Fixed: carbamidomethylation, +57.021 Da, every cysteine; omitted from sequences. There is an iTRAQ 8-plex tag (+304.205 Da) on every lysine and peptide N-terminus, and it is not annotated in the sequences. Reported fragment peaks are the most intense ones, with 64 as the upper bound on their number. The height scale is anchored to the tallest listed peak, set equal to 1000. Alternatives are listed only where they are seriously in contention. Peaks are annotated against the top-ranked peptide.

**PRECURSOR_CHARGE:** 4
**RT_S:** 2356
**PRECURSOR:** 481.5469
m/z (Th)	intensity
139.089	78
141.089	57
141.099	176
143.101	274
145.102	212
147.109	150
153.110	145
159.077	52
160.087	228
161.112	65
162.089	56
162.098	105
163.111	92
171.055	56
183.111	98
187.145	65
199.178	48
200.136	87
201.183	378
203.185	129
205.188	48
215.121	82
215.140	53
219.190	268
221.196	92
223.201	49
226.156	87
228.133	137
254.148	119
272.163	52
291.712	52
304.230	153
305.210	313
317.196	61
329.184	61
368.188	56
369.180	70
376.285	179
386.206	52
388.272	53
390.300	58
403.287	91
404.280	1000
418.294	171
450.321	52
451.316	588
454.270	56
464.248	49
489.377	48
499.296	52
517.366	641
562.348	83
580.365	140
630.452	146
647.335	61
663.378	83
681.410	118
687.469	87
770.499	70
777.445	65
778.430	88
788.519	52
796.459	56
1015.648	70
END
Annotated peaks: [(451.32, "y1 +K"), (580.37, "y2 +E"), (681.41, "y3 +T"), (404.28, "b1 +V"), (517.37, "b2 +I"), (630.45, "b3 +L"), (687.47, "b4 +G"), (788.52, "b5 +T"), (1015.65, "b7 +LN"), (562.35, "y2-H2O"), (777.45, "y4-H2O"), (778.43, "y4-NH3"), (770.50, "b5-H2O"), (376.29, "a1"), (489.38, "a2"), (254.15, "int. LGT-H2O"), (272.16, "int. LGT"), (329.18, "int. TLN"), (386.21, "int. GTLN")]
Possible peptides:
1. VILGTLNLNTEK | firm
Molecular formula: C72[13C]14H151N21[15N]2O25; Calculated monoisotopic mass: 1922.1662 Da; Mass error: -4.0 ppm; Explained intensity: 43%; From protein: Transport and Golgi organization protein 1 homolog (Mia3, Q8BI84); Position in protein: 742-753; Measured neutral mass: 1922.158 Da

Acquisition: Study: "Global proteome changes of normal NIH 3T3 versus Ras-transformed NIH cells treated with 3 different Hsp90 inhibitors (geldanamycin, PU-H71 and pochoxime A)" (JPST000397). The sample under study is from Mus musculus. Conditions of this sample: material: cultured fibroblast cells; time: 24 h treatment; medium: DMEM with 10% fetal bovine serum; mixed in run: normal NIH-3T3 and Ras-transformed NIH-3T3 cells treated with vehicle (DMSO), geldanamycin, PU-H71 or pochoxime A. The protease used was trypsin. For these measurements the instrument was TripleTOF 5600.